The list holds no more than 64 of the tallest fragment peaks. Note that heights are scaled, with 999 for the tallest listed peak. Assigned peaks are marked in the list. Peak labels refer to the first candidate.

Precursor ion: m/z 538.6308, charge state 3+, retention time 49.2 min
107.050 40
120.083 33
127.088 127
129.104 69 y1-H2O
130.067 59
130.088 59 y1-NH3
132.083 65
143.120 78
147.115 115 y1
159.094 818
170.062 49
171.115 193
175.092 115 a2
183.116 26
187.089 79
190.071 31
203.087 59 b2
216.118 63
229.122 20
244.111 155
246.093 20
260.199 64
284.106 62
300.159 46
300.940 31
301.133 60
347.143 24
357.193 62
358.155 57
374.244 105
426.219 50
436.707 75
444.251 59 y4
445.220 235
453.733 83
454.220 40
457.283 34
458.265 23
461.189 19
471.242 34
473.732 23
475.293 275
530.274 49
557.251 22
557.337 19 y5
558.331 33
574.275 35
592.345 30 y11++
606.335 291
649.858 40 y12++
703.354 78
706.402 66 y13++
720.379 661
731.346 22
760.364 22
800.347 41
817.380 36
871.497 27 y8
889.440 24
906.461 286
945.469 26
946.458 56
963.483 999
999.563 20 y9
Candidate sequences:
* AMLDALQDAKLPAEK [strong, 90%]
Theoretical neutral mass: 1612.8494 Da
Matched intensity: 10%
Cleavages seen: 8 of 14
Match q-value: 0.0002
Protein: 3-oxoacyl-[acyl-carrier-protein] synthase 2 (fabF, A0AB35FXD6)
Protein positions: 288-302
Protein's organism: Leuconostoc gelidum
Observed mass: 1612.871 Da
Order not fixed by the main ion series: A1-M2, A5-L6, D8-K10, P12-E14

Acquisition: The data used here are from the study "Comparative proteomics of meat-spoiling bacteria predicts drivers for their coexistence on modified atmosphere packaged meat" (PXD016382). Recorded for this sample: material: bacterial cells; medium: meat simulation medium; time: exponential growth phase. Digestion: trypsin. Fragment spectra were generated by HCD and measured on Q Exactive HF-X.